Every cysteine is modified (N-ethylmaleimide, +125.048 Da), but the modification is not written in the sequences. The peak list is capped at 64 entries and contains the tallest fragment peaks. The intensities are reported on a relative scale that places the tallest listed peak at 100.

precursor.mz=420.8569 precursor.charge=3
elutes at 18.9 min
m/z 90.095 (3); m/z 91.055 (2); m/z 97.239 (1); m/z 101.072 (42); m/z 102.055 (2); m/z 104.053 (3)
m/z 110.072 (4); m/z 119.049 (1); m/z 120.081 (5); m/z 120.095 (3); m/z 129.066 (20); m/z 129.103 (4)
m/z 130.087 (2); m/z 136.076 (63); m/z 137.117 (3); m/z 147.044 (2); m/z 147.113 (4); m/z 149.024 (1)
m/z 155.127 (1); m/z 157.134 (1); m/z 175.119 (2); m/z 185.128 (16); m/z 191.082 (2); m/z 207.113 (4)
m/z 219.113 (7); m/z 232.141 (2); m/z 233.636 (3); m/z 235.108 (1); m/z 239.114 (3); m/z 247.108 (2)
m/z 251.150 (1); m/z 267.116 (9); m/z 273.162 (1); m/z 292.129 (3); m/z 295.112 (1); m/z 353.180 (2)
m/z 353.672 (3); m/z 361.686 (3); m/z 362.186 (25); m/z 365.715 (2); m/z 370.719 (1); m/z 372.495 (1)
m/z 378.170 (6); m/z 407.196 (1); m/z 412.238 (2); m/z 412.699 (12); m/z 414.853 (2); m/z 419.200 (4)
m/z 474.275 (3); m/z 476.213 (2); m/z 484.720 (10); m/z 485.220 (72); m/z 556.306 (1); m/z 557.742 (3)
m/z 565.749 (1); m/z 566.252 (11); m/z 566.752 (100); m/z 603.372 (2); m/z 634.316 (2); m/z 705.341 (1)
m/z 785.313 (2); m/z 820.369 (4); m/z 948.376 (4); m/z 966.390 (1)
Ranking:
1) GAYMDQER(+10.01)DR(+10.01) - 90%
Modifications: a heavy SILAC label on R8 and a heavy SILAC label on R10
Formula: C37[13C]12H77N9[15N]8O19S
Calculated monoisotopic mass: 1259.5468 Da
Intensity explained: 75%
Cleavages seen: 5 of 9
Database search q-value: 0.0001
Protein: Proline dehydrogenase 1, mitochondrial (slgA, Q04499)
Taxon: Drosophila melanogaster
Neutral mass: 1259.549 Da
Residues whose order the peaks leave open: G1-A2, M4-D5, Q6-E7, R8-D9
Peak labels: [(185.128, "y_1"), (233.636, "y_3^2"), (362.186, "y_5^2"), (485.220, "y_7^2"), (566.752, "y_8^2"), (378.170, "y_8^3"), (129.066, "b_2"), (292.129, "b_3"), (353.180, "y_5-H2O^2"), (353.672, "y_5-NH3^2"), (476.213, "y_7-H2O^2"), (557.742, "y_8-H2O^2"), (101.072, "a_2"), (414.853, "prec-H2O^3"), (207.113, "AY-CO internal"), (235.108, "AY internal"), (267.116, "YM-CO internal"), (295.112, "YM internal"), (102.055, "immonium E"), (104.053, "immonium M"), (136.076, "immonium Y")]

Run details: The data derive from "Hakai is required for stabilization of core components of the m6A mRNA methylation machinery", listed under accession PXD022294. Sample organism: Drosophila melanogaster. Sample details: strain: S2R+; material: cells; silac mix: Hakai knockdown (heavy) vs lacZ control knockdown (light), forward. The peptides result from digestion with trypsin. Instrument and fragmentation method: Q Exactive Plus, HCD.